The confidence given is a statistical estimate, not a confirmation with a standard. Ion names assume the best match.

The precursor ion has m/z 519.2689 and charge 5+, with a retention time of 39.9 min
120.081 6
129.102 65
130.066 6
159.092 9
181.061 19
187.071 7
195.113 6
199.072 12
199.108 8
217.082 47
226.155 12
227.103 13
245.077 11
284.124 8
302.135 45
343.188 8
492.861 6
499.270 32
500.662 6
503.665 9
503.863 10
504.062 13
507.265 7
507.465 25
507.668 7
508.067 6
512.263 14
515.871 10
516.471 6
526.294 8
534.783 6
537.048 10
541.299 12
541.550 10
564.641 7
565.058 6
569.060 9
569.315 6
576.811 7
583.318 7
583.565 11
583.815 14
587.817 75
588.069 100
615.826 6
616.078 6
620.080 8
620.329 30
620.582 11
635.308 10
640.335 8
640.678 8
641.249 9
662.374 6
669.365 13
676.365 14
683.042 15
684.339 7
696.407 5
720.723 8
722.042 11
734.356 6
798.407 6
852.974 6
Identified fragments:
302.135: y3
499.270: y9++
662.374: y12++
669.365: y18+++
245.077: b2
635.308: b10++
734.356: b12++
798.407: b13++
187.071: y2-H2O
284.124: y3-H2O
526.294: y5-NH3
640.335: y6-NH3
217.082: a2
515.871: precursor-NH3^5
696.407: int PKDNLK
159.092: immonium W
Top candidate: DEWRPAERQTPTKPKDNLKPEG (0.90)
Modifications: none
Precursor error: -0.4 ppm
Bonds covered: 6 of 21
Taxon: Trichoplusia ni
Order taken from the database: D1-E2, W3-R4, P5-T10, P11-T12, P14-K19, P20-G22

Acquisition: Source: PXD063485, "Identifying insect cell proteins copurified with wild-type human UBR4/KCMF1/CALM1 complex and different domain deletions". The sample under study is from Trichoplusia ni. Digestion enzyme: Asp-N. The fragmentation method was HCD, and the measurements were made on Orbitrap Exploris 480.